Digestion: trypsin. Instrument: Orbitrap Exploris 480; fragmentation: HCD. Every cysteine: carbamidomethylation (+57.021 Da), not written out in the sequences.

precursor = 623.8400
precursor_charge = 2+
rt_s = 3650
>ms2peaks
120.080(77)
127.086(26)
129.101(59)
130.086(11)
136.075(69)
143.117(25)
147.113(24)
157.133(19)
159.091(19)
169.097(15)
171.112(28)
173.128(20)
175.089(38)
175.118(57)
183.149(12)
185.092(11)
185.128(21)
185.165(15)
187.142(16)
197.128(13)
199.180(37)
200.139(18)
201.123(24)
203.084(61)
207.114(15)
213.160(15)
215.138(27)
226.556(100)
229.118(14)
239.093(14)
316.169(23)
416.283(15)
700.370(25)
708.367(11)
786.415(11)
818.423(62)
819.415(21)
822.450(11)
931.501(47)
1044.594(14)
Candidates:
1) AMILGETDGLVK, probability 90%
Calculated monoisotopic mass: 1245.6639 Da
Explained intensity: 31%
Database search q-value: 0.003
Fragment ions: y1+ 147.113, y4+ 416.283, y8+ 818.423, y9+ 931.501, y10+ 1044.594, b2+ 203.084, b3+ 316.169, y1-H2O+ 129.101, y1-NH3+ 130.086, a2+ 175.089